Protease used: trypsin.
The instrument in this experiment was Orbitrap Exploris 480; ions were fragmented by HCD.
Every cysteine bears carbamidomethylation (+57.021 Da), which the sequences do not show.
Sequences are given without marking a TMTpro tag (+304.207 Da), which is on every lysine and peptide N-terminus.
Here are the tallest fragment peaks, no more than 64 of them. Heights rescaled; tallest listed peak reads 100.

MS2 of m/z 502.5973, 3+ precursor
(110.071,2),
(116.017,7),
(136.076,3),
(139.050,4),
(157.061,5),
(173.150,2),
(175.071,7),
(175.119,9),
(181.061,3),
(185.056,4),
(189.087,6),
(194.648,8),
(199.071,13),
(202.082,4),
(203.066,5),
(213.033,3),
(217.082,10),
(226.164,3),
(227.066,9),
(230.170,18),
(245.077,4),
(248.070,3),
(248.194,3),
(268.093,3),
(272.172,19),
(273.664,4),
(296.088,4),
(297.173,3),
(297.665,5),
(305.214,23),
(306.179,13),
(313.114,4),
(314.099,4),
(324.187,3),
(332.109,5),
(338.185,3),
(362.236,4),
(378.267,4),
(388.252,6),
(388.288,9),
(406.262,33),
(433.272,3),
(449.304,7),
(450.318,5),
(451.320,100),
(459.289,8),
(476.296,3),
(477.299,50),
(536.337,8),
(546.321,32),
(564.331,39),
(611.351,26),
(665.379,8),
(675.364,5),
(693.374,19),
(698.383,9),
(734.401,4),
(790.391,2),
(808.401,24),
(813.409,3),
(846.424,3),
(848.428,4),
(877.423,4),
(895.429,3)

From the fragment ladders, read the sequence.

Neutral precursor mass: 1504.770 Da, from m/z 502.5973 at charge 3+.

y series read C-terminus first; origin at water plus a proton (19.018):
y1 451.320: +432.302 = K(+304.21)
y2 611.351: +160.031 = C(+57.02)
y3 698.383: +87.032 = S
y4 813.409: +115.026 = D
Mass difference, last y ion to MH+: 692.37 = residues left unassigned

b ladder, starting at 1.007 for a proton, read from the N-terminus:
b1 406.262: +405.255 = T with the terminal +304.21
b2 477.299: +71.037 = A
b3 564.331: +87.032 = S
b4 693.374: +129.043 = E
b5 808.401: +115.027 = D
b6 895.429: +87.028 = S
From the final b ion to the full peptide (MH+, water subtracted): 592.34 = possibly C(+57.02) + K(+304.21)

For the matched peptide, TASEDSCK, the calculated mass is 1504.769 Da.

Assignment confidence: confident, 99%
What each peak is: 175.07 -> internal DS-CO, 185.06 -> internal DS-H2O, 189.09 -> internal SE-CO, 199.07 -> internal SE-H2O, 203.07 -> internal DS, 217.08 -> internal SE, 226.16 -> y1(2+), 227.07 -> internal ED-H2O, 245.08 -> internal ED, 248.07 -> internal SC, 297.67 -> y2-NH3(2+), 305.21 -> whole tag, 306.18 -> y2(2+), 314.10 -> internal SED-H2O, 332.11 -> internal SED, 378.27 -> a1, 406.26 -> b1, 449.30 -> a2, 451.32 -> y1, 459.29 -> b2-H2O, 477.30 -> b2, 536.34 -> a3, 546.32 -> b3-H2O, 564.33 -> b3, 611.35 -> y2, 665.38 -> a4, 675.36 -> b4-H2O, 693.37 -> b4, 698.38 -> y3, 790.39 -> b5-H2O, 808.40 -> b5, 813.41 -> y4, 877.42 -> b6-H2O, 895.43 -> b6